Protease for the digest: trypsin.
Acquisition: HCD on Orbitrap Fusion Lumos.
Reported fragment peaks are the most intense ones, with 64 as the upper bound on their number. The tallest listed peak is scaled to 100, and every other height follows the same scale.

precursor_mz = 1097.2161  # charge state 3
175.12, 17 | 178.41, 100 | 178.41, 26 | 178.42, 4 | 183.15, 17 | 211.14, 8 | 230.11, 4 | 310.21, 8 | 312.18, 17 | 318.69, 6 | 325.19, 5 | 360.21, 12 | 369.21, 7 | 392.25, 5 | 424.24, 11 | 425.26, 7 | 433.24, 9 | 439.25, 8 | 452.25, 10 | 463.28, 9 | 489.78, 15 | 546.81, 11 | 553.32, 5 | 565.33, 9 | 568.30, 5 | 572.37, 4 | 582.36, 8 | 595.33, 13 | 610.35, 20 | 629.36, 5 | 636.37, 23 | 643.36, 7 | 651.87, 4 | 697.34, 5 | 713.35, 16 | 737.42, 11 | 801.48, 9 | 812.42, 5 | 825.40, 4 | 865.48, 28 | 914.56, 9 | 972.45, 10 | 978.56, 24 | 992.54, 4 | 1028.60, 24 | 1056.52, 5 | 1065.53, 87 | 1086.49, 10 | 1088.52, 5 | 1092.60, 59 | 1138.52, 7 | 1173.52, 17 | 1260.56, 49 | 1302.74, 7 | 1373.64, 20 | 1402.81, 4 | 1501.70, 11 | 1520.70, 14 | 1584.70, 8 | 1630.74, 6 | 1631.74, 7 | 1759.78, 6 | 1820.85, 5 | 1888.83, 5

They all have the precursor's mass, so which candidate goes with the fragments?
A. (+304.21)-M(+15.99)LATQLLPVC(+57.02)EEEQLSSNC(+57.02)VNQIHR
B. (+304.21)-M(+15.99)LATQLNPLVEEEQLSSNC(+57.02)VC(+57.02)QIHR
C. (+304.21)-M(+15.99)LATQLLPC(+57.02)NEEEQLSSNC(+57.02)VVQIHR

Answer: B ((+304.21)-M(+15.99)LATQLNPLVEEEQLSSNC(+57.02)VC(+57.02)QIHR). Counting the matched b and y ions gives 10 for A, 23 for B and 10 for C.

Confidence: 0.99
Peak identities: y1+ at 175.12; internal-PL-CO at 183.15; internal-PL at 211.14; internal-TQ at 230.11; internal-PLV at 310.21; y2+ at 312.18; internal-LNP at 325.19; y3+ at 425.26; internal-PLVE at 439.25; b1+ at 452.25; y4+ at 553.32; b2+ at 565.33; internal-PLVEE at 568.30; b3-CH4SO+ at 572.37; b3+ at 636.37; internal-PLVEEE at 697.34; y5+ at 713.35; b4+ at 737.42; b5-CH4SO+ at 801.48; y6+ at 812.42; b5+ at 865.48; b6-CH4SO+ at 914.56; y7+ at 972.45; b6+ at 978.56; b7-CH4SO+ at 1028.60; y8+ at 1086.49; b7+ at 1092.60; y9+ at 1173.52; y10+ at 1260.56; b9+ at 1302.74; y11+ at 1373.64; y12+ at 1501.70; y13+ at 1630.74; y13+ isotope at 1631.74; y14+ at 1759.78; y15+ at 1888.83